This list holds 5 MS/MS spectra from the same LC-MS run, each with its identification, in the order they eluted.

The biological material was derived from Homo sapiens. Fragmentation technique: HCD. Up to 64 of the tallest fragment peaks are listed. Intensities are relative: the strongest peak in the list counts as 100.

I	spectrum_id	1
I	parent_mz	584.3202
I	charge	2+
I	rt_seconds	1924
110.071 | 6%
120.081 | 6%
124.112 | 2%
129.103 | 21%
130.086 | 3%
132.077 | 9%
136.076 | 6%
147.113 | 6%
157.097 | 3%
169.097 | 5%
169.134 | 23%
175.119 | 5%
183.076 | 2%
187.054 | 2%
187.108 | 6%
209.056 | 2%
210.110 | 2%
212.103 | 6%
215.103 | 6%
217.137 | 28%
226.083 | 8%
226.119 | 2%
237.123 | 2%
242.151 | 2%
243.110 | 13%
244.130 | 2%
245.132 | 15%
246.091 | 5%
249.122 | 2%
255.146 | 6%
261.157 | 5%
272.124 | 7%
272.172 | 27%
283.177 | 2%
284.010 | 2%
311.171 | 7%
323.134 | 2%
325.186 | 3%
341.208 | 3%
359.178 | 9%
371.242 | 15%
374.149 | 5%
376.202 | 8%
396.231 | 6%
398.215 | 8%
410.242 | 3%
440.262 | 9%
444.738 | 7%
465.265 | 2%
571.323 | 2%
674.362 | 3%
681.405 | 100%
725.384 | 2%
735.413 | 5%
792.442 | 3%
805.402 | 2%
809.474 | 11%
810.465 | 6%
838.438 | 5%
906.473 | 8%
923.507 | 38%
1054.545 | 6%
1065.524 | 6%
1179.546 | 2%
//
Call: IMNQPNVVPR
Match probability: 99%
Calculated mass: 1166.6230 Da; Precursor error: +2.4 ppm; Species: Homo sapiens
What each peak is:
175.119  y1+
212.103  int. PN
217.137  a2+
226.119  int. QP
243.110  int. NQ
245.132  b2+
246.091  int. MN
255.146  y2-NH3+
272.172  y2+
311.171  int. PNV
341.208  y6++
359.178  b3+
371.242  y3+
374.149  int. MNQ
410.242  int. PNVV
681.405  y6+
792.442  y7-NH3+
809.474  y7+
906.473  y8-NH3+
923.507  y8+
1054.545  y9+

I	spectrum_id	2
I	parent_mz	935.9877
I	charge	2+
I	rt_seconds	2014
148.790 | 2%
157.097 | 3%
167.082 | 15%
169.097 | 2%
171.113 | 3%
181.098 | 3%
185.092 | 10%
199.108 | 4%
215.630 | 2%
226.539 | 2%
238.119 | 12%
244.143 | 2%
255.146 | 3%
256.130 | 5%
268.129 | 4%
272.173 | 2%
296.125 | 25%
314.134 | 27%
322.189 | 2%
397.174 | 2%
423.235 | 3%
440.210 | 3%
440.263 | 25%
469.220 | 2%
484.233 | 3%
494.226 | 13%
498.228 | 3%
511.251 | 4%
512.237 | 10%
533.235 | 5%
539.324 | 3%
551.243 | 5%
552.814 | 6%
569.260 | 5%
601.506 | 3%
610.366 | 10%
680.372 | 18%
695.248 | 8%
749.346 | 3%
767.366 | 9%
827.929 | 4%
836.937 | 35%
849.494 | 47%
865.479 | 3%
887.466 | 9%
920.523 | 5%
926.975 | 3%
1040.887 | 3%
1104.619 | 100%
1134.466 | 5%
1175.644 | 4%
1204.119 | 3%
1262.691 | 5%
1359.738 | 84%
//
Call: PTPSEPSAPSAPAAAVPAPR
Match probability: 99%
Calculated mass: 1869.9585 Da; Precursor error: +1.3 ppm; Species: Homo sapiens
What each peak is:
157.097  int. PS-CO
167.082  int. PS-H2O
169.097  int. AP
171.113  a2+
181.098  b2-H2O+
185.092  int. PS
199.108  b2+
238.119  int. PSA-H2O
255.146  y2-NH3+
256.130  int. PSA
272.173  y2+
296.125  int. PSE-H2O
314.134  int. PSE
423.235  y4-NH3+
440.263  y4+
494.226  b5-H2O+
511.251  int. PSAPSA
512.237  b5+
539.324  y5+
552.814  y12++
569.260  int. PSEPSA
610.366  y6+
680.372  y15++
749.346  b8-H2O+
767.366  b8+
827.929  y18-H2O++
836.937  y18++
849.494  y9+
887.466  y19++
920.523  y10+
926.975  parent-H2O++
1104.619  y12+
1175.644  y13+
1262.691  y14+
1359.738  y15+

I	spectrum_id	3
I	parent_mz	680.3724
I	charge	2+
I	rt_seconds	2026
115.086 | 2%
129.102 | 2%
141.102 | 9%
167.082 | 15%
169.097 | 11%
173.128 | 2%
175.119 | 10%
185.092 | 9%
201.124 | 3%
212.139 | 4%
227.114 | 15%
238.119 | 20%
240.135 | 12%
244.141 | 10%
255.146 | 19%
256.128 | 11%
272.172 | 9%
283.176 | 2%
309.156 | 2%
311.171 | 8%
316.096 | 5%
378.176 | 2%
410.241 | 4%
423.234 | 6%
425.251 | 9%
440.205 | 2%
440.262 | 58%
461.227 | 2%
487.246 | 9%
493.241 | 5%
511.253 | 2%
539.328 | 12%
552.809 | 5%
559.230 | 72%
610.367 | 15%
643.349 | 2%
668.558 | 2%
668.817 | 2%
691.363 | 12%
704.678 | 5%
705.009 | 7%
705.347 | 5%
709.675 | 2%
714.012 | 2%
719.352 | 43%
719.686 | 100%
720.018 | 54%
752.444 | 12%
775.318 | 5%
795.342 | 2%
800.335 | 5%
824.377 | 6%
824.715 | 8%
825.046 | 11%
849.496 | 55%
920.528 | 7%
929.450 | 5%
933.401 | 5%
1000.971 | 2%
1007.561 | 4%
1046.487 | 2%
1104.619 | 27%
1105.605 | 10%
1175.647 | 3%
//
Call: PSAPSAPAAAVPAPR
Match probability: 99%
Calculated mass: 1358.7306 Da; Precursor error: -0.3 ppm; Species: Homo sapiens
What each peak is:
167.082  b2-H2O+
175.119  y1+
185.092  b2+
238.119  b3-H2O+
240.135  int. APA
255.146  y2-NH3+
256.128  b3+
272.172  y2+
311.171  int. APAA
410.241  int. PAAAV
423.234  y4-NH3+
425.251  y9++
440.262  y4+
493.241  b6-H2O+
511.253  b6+
539.328  y5+
552.809  y12++
610.367  y6+
752.444  y8+
849.496  y9+
920.528  y10+
1007.561  y11+
1104.619  y12+
1175.647  y13+

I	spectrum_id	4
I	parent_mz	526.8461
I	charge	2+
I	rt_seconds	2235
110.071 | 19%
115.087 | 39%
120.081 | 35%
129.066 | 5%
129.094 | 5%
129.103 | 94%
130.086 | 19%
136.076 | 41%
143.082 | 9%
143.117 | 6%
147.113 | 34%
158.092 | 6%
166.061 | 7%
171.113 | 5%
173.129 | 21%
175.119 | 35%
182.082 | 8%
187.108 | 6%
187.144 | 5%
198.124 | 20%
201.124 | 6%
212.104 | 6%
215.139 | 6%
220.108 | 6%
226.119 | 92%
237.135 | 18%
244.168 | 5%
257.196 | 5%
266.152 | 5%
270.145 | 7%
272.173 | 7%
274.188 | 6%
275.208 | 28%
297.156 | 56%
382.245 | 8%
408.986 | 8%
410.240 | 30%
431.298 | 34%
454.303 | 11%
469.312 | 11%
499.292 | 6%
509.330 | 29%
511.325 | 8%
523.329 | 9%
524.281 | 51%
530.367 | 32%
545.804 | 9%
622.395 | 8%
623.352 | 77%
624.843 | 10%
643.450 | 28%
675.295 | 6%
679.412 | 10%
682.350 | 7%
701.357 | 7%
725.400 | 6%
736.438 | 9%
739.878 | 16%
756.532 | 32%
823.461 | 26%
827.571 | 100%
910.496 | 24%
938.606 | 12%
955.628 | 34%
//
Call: PQALIVGVKK
Match probability: 99%
Calculated mass: 1051.6754 Da; Precursor error: +2.2 ppm
What each peak is:
129.103  y1-H2O+
130.086  y1-NH3+
147.113  y1+
198.124  a2+
226.119  b2+
257.196  y2-H2O+
275.208  y2+
297.156  b3+
382.245  a4+
410.240  b4+
431.298  y4+
523.329  b5+
530.367  y5+
622.395  b6+
643.450  y6+
679.412  b7+
756.532  y7+
827.571  y8+
938.606  y9-NH3+
955.628  y9+

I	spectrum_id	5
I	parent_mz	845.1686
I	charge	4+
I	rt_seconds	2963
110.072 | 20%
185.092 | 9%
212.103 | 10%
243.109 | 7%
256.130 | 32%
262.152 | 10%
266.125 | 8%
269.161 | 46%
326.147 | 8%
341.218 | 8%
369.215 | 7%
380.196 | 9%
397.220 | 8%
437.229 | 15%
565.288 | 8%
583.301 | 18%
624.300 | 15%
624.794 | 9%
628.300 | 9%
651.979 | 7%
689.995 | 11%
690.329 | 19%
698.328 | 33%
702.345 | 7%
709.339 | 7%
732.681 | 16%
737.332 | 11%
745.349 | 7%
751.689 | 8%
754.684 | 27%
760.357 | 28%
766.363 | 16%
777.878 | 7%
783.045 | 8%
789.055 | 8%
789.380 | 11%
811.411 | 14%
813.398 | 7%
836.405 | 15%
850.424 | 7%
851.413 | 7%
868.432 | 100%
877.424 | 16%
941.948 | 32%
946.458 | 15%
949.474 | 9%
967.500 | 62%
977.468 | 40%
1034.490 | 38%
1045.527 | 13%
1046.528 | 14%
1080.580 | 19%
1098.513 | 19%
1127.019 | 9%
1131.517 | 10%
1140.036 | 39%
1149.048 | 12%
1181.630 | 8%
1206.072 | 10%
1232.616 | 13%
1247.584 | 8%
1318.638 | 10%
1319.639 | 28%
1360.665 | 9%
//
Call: LWHQHSVTEEIGHAQEANQTLVGIDWQHL via the M+1 peak
Match probability: 90%
Calculated mass: 3375.6385 Da; Species: Homo sapiens
What each peak is:
110.072  immonium H
243.109  int. NQ
266.125  int. HQ
269.161  y2+
380.196  y3-NH3+
397.220  y3+
437.229  b3+
565.288  b4+
583.301  y4+
624.300  b10++
628.300  b16+++
651.979  b17+++
689.995  b18+++
690.329  b18+++ 13C
698.328  y5+
702.345  b5+
709.339  b12++
732.681  b19+++
766.363  b20+++
777.878  b13++
789.380  b6+
811.411  y6+
813.398  b14++
850.424  y7-H2O+
851.413  y7-NH3+
868.432  y7+
877.424  b15++
941.948  b16++
967.500  y8+
977.468  b17++
1034.490  b18++
1080.580  y9+
1098.513  b19++
1140.036  b20-H2O++
1149.048  b20++
1181.630  y10+
1247.584  b10+
1360.665  b11+